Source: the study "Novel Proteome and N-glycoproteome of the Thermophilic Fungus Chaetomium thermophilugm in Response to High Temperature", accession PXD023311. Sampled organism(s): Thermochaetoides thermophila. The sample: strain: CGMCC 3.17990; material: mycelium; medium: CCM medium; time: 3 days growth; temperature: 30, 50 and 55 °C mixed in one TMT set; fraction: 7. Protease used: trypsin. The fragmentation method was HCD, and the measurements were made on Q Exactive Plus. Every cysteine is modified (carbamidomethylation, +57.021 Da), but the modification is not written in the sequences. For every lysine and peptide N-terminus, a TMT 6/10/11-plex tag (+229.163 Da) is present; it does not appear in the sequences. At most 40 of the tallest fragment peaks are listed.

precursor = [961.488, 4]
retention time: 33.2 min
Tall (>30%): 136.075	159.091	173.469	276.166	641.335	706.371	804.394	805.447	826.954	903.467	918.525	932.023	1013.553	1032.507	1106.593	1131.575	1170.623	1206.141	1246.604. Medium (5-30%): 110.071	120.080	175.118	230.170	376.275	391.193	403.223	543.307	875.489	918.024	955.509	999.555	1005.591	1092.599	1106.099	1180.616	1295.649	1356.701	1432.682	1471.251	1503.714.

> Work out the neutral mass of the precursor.
Using (m/z − 1.00728) × 4, the mass is 3841.923 Da.

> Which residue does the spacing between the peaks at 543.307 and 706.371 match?
The interval measures 163.064 and matches tyrosine (Y), residue mass 163.063.

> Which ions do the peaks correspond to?
110.071 imm H; 120.080 imm F; 136.075 imm Y; 159.091 imm W; 175.118 y1; 230.170 intact tag; 276.166 y2; 391.193 y3; 543.307 b3; 641.335 y5; 706.371 b4; 804.394 y6; 826.954 b10^2; 875.489 b11^2; 903.467 y7; 918.525 b6; 932.023 b12^2; 1013.553 b13^2; 1032.507 y8; 1106.593 b14^2; 1131.575 y9; 1170.623 b15^2; 1180.616 b8; 1206.141 b16^2; 1246.604 y10; 1295.649 b9; 1356.701 b18^2; 1432.682 y11; 1503.714 y12

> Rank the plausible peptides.
ANQYVIFDDKPLYWQAWDVEVYHLDTR, secure

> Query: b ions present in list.
b3, b4, b6, b8, b9, b10, b11, b12, b13, b14, b15, b16 and b18.

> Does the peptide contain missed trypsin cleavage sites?
Zero missed sites.

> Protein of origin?
Alpha-mannosidase (CTHT_0067100, G0SGP6, Chaetomium thermophilum), residues 753 to 779.